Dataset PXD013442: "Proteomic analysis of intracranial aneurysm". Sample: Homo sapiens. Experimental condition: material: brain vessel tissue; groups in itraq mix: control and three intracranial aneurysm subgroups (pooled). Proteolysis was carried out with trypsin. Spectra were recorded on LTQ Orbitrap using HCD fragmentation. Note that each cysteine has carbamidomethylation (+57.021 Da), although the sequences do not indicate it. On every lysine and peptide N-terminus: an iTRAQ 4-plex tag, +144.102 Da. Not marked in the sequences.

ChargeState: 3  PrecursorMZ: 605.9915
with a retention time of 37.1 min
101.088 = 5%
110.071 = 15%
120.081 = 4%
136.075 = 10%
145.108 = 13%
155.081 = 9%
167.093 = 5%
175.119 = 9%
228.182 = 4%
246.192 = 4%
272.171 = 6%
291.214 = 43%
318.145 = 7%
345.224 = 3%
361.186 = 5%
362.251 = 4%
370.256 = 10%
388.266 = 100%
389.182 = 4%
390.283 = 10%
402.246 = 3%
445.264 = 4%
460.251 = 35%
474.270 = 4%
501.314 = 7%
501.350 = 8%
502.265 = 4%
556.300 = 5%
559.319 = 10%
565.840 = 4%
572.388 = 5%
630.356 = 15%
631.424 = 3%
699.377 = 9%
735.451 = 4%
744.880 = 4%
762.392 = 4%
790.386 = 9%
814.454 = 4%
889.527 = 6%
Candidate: SIDVACHPGYALPK
Reliability: almost certain
Also possible: none close
PTMs: only the fixed ones
Chemical formula: C76[13C]6H130N20[15N]2O22S
Theoretical neutral mass: 1814.9593 Da
Precursor error: -3.6 ppm
Matched intensity: 76%
Bonds covered: 11 of 13
From protein: Complement factor H (CFH, P08603)
Location: 411-424
Protein's organism: Homo sapiens
Observed mass: 1814.953 Da
Marked peaks:
- y1, 291.214
- y2, 388.266
- y3, 501.350
- y4, 572.388
- y5, 735.451
- y7, 889.527
- y7²⁺, 445.264
- b2, 345.224
- b3, 460.251
- b4, 559.319
- b5, 630.356
- b6, 790.386
- y2-H2O, 370.256
- a6, 762.392
- int(PG), 155.081
- int(PGY), 318.145
- int(PGYA), 389.182
- int(PGYAL), 502.265
- imm(H), 110.071
- imm(Y), 136.075
- whole tag, 145.108